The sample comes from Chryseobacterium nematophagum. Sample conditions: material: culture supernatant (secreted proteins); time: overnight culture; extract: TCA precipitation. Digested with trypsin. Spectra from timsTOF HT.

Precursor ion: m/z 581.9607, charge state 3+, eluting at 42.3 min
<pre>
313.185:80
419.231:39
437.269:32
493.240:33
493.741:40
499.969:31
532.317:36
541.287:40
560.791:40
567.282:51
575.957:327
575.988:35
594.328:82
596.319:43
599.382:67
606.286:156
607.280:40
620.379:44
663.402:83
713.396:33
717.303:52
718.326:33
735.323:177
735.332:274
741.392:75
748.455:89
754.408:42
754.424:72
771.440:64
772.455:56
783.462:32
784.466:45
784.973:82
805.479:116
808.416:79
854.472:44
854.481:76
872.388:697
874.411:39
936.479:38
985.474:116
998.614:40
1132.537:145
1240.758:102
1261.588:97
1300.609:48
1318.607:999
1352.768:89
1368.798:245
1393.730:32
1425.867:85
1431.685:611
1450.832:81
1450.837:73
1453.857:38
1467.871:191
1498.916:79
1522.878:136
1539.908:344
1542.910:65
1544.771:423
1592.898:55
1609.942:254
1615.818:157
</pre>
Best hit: QALLGEFLHESENTR (firm)
Molecular formula: C75H118N22O26
Mass error: +0.9 ppm
Matched intensity: 56%
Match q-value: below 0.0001
Taxon: Chryseobacterium nematophagum
Precursor neutral mass: 1742.860 Da
Annotation: y11 = 1318.607, y7 = 872.388, y12 = 1431.685, y13 = 1544.771, precursor-H2O^3 = 575.957, y6 = 735.323, y14 = 1615.818, y5 = 606.286, y9 = 1132.537, y8 = 985.474, y10 = 1261.588, b6-H2O = 594.328, b3 = 313.185, y14^2 = 808.416, b8-H2O = 854.481, b7-H2O = 741.392, y11-H2O = 1300.609, b10-H2O^2 = 560.791, y8^2+i = 493.741, y8^2 = 493.240